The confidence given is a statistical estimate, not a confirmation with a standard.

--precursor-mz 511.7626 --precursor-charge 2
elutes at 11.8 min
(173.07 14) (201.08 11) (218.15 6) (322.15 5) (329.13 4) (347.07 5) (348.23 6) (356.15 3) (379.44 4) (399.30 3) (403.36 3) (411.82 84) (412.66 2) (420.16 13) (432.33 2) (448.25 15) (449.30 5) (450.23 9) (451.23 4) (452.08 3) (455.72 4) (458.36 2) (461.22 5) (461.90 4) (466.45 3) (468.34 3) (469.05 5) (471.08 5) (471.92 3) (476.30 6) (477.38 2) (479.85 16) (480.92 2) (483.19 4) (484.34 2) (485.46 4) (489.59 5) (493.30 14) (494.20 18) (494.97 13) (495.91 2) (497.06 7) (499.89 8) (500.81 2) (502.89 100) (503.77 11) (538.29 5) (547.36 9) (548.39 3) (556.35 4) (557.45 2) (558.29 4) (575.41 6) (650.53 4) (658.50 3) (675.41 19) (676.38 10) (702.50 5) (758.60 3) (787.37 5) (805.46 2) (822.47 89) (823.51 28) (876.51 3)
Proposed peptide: TVM[Oxidation]QVTEAK (confidence 0.99)
Formula: C42H75N11O16S
Precursor mass error: -0.7 ppm
Matched intensity: 65%
Bond coverage: 7 of 8
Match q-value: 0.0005
Order not shown by the fragments: T1-V2
Labelled peaks: a2 = 173.07 | b2 = 201.08 | y2 = 218.15 | b3 = 348.23 | y7²⁺ = 411.82 | y4 = 448.25 | y4+i = 449.30 | b4 = 476.30 | b4+i = 477.38 | precursor-H2O²⁺ = 502.89 | y5 = 547.36 | y5+i = 548.39 | b5-NH3 = 558.29 | b5 = 575.41 | y6 = 675.41 | b6 = 676.38 | b7-H2O = 787.37 | y7 = 822.47 | y7+i = 823.51 | b8 = 876.51

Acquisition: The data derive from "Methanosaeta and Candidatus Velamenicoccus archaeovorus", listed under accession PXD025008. The sample: run type: fraction series; organism: Methanosaeta and Candidatus Velamenicoccus archaeovorus (enrichment culture); material: cells; medium: methanogenic medium with limonene as carbon source; fraction: gel slice 02. The digestion used trypsin. Fragmentation by CID; spectra measured on LTQ Orbitrap Velos. Fragment m/z values are accurate only to about 0.5.